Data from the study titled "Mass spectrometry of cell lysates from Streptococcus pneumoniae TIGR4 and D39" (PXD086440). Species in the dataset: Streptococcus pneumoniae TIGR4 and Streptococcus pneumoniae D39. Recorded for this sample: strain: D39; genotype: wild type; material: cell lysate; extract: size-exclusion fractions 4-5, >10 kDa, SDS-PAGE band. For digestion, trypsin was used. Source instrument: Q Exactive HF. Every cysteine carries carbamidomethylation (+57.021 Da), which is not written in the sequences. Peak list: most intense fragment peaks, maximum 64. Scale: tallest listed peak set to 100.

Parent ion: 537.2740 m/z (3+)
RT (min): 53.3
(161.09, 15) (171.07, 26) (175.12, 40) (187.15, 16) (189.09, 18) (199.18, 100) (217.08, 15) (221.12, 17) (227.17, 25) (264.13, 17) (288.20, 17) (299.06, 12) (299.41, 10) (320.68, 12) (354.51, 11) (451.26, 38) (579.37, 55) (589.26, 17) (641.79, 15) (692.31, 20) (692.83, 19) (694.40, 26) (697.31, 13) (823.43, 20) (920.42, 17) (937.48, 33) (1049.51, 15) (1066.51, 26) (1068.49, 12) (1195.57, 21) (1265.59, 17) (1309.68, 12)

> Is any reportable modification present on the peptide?
None.

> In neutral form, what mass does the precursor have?
The m/z less the proton mass (1.00728), all multiplied by 3, is 1608.800 Da.

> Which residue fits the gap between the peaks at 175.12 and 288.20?
Observed 113.08, residue mass 113.08, matched to leucine or isoleucine (L/I).

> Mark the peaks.
175.12 is y1 +R, 288.20 is y2 +L, 451.26 is y3 +Y, 579.37 is y4 +K, 694.40 is y5 +D, 823.43 is y6 +E, 937.48 is y7 +N, 1066.51 is y8 +E, 1195.57 is y9 +E, 641.79 is y10^2+ +S, 692.31 is y11^2+ +T, 227.17 is b2 +IL, 1049.51 is y8-NH3, 199.18 is a2, 161.09 is TS-CO internal, 189.09 is TS internal, 217.08 is SE internal

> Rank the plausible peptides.
ILTSEENEDKYLR
Match confidence: 0.99

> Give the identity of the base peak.
Peak m/z 199.18 -> a2: the first 2 residues (IL), charge 1+, minus CO.